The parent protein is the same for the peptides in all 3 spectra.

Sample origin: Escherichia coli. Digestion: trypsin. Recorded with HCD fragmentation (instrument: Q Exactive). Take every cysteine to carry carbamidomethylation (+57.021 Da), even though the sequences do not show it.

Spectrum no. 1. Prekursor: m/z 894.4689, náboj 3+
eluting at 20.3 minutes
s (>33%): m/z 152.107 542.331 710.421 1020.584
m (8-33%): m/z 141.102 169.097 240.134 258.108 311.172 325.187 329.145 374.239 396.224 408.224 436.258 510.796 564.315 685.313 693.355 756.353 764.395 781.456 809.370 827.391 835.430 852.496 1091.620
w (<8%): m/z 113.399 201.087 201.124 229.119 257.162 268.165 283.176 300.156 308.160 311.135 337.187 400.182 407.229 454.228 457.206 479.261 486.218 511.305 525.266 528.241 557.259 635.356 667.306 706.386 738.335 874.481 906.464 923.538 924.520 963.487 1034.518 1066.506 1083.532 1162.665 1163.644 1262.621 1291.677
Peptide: EVAGEAGAAAPAAK[Crotonyl]QEAAPAAAPAPAAGVK - 90%
Annotated peaks:
m/z 141.102: internal AP-CO
m/z 152.107: y3^2
m/z 169.097: internal AP
m/z 201.087: internal EA
m/z 201.124: a2
m/z 229.119: b2
m/z 240.134: internal AAP
m/z 258.108: internal QE
m/z 268.165: internal AK[Crotonyl]
m/z 300.156: b3
m/z 311.135: internal QEA-H2O
m/z 311.172: internal AAAP
m/z 325.187: internal K[Crotonyl]Q
m/z 329.145: internal QEA
m/z 337.187: internal APAP
m/z 374.239: y4
m/z 396.224: internal AK[Crotonyl]Q
m/z 400.182: internal QEAA
m/z 408.224: internal PAAAP
m/z 436.258: internal PAAK[Crotonyl]
m/z 454.228: internal K[Crotonyl]QE
m/z 479.261: internal PAAAPA
m/z 486.218: b5
m/z 510.796: y12^2
m/z 525.266: internal AK[Crotonyl]QE
m/z 542.331: y6
m/z 557.259: b6
m/z 564.315: internal PAAK[Crotonyl]Q
m/z 667.306: b8-H2O
m/z 685.313: b8
m/z 693.355: internal PAAK[Crotonyl]QE
m/z 710.421: y8
m/z 738.335: b9-H2O
m/z 756.353: b9
m/z 781.456: y9
m/z 809.370: b10-H2O
m/z 827.391: b10
m/z 852.496: y10
m/z 906.464: b20-H2O^2
m/z 923.538: y11
m/z 1020.584: y12
m/z 1066.506: b13
m/z 1091.620: y13
m/z 1162.665: y14
m/z 1262.621: b14

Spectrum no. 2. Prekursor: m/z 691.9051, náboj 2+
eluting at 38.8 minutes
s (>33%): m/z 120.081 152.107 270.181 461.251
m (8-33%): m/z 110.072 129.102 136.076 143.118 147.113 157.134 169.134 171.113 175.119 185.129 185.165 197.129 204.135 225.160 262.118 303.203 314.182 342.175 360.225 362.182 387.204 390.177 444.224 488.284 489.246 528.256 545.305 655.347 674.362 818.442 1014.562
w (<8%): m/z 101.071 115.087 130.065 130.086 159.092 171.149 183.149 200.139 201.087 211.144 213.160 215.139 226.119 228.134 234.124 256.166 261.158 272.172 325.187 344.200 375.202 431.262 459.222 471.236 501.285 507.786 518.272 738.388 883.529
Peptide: GLVVPVFK[Crotonyl]DVNK - 90%
Annotated peaks:
m/z 120.081: imm. F
m/z 129.102: y1-H2O
m/z 130.086: y1-NH3
m/z 143.118: a2
m/z 147.113: y1
m/z 171.113: b2
m/z 261.158: y2
m/z 270.181: b3
m/z 344.200: internal PVF
m/z 360.225: y3
m/z 459.222: internal FK[Crotonyl]D
m/z 507.786: y8^2
m/z 655.347: internal PVFK[Crotonyl]D
m/z 818.442: y6
m/z 1014.562: y8

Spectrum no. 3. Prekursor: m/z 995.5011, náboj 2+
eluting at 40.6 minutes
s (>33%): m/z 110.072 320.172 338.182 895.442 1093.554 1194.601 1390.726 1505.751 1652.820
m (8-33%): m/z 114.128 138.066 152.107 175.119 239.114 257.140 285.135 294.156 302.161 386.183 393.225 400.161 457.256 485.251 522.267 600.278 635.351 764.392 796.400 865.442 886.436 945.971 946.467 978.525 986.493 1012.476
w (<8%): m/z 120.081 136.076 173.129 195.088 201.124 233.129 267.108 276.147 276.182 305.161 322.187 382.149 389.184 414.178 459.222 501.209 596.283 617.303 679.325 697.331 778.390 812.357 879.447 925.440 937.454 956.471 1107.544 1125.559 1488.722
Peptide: VTHFDK[Crotonyl]TDITELEAFR - 90%
Annotated peaks:
m/z 110.072: imm. H
m/z 120.081: imm. F
m/z 173.129: a2
m/z 175.119: y1
m/z 201.124: b2
m/z 239.114: internal TH
m/z 257.140: internal HF-CO
m/z 285.135: internal HF
m/z 305.161: y2-NH3
m/z 320.172: b3-H2O
m/z 322.187: y2
m/z 338.182: b3
m/z 386.183: internal THF
m/z 393.225: y3
m/z 400.161: internal HFD
m/z 457.256: a4
m/z 459.222: internal FDK[Crotonyl]
m/z 485.251: b4
m/z 501.209: internal THFD
m/z 522.267: y4
m/z 596.283: internal HFDK[Crotonyl]
m/z 600.278: b5
m/z 635.351: y5
m/z 764.392: y6
m/z 778.390: b6-H2O
m/z 796.400: b6
m/z 865.442: y7
m/z 886.436: y14-H2O^2
m/z 895.442: y14^2
m/z 937.454: y15-NH3^2
m/z 945.971: y15^2
m/z 946.467: y15^2 13C
m/z 978.525: y8
m/z 986.493: p-H2O^2
m/z 1012.476: b8
m/z 1093.554: y9
m/z 1107.544: b9-H2O
m/z 1125.559: b9
m/z 1194.601: y10
m/z 1390.726: y11
m/z 1488.722: y12-NH3
m/z 1505.751: y12
m/z 1652.820: y13

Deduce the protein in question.
Dihydrolipoyllysine-residue acetyltransferase component of pyruvate dehydrogenase complex (aceF, P06959).

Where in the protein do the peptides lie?
EVAGEAGAAAPAAKQEAAPAAAPAPAAGVK (178-207), VTHFDKTDITELEAFR (426-441), GLVVPVFKDVNK (505-516).

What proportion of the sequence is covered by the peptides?
Of 630 residues, they cover 58 (9%).